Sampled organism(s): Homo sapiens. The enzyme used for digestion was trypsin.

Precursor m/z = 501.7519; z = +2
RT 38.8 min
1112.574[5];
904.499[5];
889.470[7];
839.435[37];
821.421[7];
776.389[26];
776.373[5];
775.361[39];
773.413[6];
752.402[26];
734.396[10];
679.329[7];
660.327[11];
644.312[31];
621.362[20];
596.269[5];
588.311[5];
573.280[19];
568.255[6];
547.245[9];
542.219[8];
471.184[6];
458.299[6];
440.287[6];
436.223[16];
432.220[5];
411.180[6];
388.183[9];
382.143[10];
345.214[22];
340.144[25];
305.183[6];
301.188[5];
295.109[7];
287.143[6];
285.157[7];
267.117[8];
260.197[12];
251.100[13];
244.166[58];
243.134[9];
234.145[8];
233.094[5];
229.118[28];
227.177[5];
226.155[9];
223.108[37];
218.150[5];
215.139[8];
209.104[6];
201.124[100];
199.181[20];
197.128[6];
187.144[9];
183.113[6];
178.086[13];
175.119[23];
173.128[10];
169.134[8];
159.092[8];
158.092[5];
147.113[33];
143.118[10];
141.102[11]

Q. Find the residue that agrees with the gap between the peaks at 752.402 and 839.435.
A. The match is serine (S): gap 87.033, residue mass 87.032.

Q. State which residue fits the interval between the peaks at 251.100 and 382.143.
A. That is a gap of 131.043, so it matches methionine (M) (residue mass 131.040).

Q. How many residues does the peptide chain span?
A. Residue count: 8.

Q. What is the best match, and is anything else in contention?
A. YSMYLTPK [99%]

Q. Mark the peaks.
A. 244.166 y2 | 839.435 y7 | 223.108 a2 | 147.113 y1 | 752.402 y6 | 345.214 y3 | 621.362 y5 | 251.100 b2 | 382.143 b3 | 734.396 y6-H2O | 226.155 y2-H2O | 821.421 y7-H2O | 458.299 y4 | 440.287 y4-H2O | 233.094 b2-H2O

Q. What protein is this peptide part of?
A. Tripartite motif-containing protein 29 (TRIM29, Q14134), residues 471 to 478.